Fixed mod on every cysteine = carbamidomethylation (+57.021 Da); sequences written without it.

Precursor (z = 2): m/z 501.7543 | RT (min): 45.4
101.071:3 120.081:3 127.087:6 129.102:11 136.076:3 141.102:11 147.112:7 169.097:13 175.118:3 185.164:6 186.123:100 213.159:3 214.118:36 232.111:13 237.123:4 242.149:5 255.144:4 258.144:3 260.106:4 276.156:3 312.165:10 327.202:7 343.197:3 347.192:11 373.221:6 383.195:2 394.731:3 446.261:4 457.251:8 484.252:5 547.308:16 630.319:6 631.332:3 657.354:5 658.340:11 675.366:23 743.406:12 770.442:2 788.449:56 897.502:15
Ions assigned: 232.111 a(2) | 743.406 y(7) | 630.319 y(6) | 373.221 y(3) | 260.106 b(2) | 175.118 y(1)
Candidate sequences:
1) CVLAADPTR (confidence 90%)
PTMs: only the fixed ones; Chemical formula: C41H71N13O14S; Monoisotopic mass: 1001.4964 Da; Mass error: -2.4 ppm; Share of listed intensity explained: 10%; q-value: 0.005; Protein match: Adenosylhomocysteinase (ahcY, A0A139L167); Residues: 190-198; Residues whose order the peaks leave open: C1-V2, A4-D6, P7-T8
Likely interfering peptide: NVIQTVAEK (2+, m/z 501.28): 147.112 y(1) | 214.118 b(2) | 276.156 y(2) | 327.202 b(3) | 347.192 y(3) | 446.261 y(4) | 547.308 y(5) | 675.366 y(6) | 788.449 y(7)

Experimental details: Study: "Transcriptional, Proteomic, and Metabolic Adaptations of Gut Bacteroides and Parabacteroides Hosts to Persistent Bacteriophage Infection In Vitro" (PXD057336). Proteins were subjected to digestion with trypsin. Acquisition details: instrument Orbitrap Exploris 480, fragmentation HCD.